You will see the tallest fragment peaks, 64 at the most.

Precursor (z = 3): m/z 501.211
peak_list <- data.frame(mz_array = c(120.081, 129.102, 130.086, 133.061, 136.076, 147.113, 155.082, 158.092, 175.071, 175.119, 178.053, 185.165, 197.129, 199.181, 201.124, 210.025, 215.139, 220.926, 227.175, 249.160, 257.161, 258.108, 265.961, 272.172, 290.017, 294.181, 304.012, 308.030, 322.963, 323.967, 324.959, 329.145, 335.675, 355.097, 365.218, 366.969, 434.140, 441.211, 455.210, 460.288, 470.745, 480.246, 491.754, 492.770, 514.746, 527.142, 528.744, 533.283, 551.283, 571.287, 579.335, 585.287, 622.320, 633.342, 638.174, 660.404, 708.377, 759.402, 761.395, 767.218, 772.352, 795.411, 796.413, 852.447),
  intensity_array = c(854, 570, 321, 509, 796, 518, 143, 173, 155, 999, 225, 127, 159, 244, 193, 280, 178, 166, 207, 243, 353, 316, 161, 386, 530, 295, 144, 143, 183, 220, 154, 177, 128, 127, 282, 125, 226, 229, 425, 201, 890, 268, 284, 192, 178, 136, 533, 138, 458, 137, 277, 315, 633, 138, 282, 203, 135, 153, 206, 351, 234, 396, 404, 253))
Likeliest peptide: AQQEQELAADAFK and an iron(III) ion in place of three protons (+52.911 Da), position not fixed by the fragments 90%
Organism: Homo sapiens | Precursor neutral mass: 1500.611 Da
Fragment matches: 120.081 (imm. F); 129.102 (y1-H2O); 130.086 (y1-NH3); 147.113 (y1); 258.108 (int AAD); 294.181 (y2); 329.145 (int AADA); 365.218 (y3); 480.246 (y4); 551.283 (y5); 622.320 (y6); 638.174 (b5); 767.218 (b6)

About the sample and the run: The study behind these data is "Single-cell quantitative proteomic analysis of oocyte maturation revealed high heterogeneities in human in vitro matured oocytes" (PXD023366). Sample organism: Homo sapiens. Sample details: material: oocyte (single cell); time: germinal vesicle stage; treatment: none (immature). enzyme=trypsin. MS2 spectra: HCD, acquired on Q Exactive HF.